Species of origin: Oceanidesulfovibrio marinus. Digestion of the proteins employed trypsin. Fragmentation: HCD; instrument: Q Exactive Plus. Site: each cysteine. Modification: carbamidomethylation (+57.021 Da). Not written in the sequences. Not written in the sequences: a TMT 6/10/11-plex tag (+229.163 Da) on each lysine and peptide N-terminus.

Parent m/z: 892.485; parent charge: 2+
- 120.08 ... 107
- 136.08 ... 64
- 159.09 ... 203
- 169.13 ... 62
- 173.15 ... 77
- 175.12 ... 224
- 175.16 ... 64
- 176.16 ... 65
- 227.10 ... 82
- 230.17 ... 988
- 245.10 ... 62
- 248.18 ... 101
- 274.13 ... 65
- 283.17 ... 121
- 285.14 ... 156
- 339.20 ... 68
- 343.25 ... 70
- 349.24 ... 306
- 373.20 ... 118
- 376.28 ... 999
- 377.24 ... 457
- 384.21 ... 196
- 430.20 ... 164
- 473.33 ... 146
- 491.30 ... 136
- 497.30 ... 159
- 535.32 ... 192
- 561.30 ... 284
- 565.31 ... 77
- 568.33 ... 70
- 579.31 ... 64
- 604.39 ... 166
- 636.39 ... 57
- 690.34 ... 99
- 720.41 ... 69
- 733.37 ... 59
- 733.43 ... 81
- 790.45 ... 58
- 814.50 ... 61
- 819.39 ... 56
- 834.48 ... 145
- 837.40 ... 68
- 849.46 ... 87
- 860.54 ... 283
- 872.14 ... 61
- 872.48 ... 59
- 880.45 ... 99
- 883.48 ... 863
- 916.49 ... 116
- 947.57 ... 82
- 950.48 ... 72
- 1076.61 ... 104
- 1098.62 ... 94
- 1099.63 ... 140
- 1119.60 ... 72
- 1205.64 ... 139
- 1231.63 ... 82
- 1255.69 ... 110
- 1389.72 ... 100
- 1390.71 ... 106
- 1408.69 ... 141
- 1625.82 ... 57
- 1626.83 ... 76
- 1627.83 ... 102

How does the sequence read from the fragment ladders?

In neutral form, the 2+ precursor at m/z 892.485 has a mass of 1782.955 Da.

The y-ion series, read from the C-terminus, with a start of 19.018 (water plus a proton):
y1 376.28: +357.26 = K(+229.16)
y2 491.30: +115.02 = D
y3 604.39: +113.09 = L/I
y4 733.43: +129.04 = E
y5 834.48: +101.05 = T
y6 947.57: +113.09 = L/I
y7 1076.61: +129.04 = E
y8 1205.64: +129.03 = E
From the last y ion up to MH+: 578.32 = possibly W + Y, after taking off the terminal +229.16 (order not shown)

b ladder, starting at 1.007 for a proton, read from the N-terminus:
b1 377.24: +376.23 = F with the terminal +229.16
b 579.31: +202.07 = possibly A + M, or D + S (order not shown)
b 837.40: +258.09 = perhaps E + E
b 950.48: +113.08 = L/I
b 1408.69: +458.21 = residues not identified by this step
Subtract the last b ion from the whole peptide (MH+, less water): 357.26 = K(+229.16)

Putting the steps together: F[202.07 Da]EELTELDK. This is not a full sequence. L stands for leucine or isoleucine, which have the same mass.

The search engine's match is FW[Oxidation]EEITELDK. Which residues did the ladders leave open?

The gap of 202.07 is W[Oxidation], calculated 202.074.
Whole peptide: calculated 1782.945 Da, measured 1782.955.

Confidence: high
Identified fragments: immonium F (120.08); immonium W (159.09); whole tag (230.17); a1 (349.24); y1 (376.28); b1 (377.24); y2 (491.30); b2-H2O (561.30); b2 (579.31); y3 (604.39); b3-H2O (690.34); y4 (733.43); b4-H2O (819.39); y5 (834.48); b4 (837.40); precursor-H2O^2+ (883.48); y6 (947.57); b5 (950.48); y7 (1076.61); y8 (1205.64); y9-H2O (1389.72); y9-NH3 (1390.71); b9 (1408.69)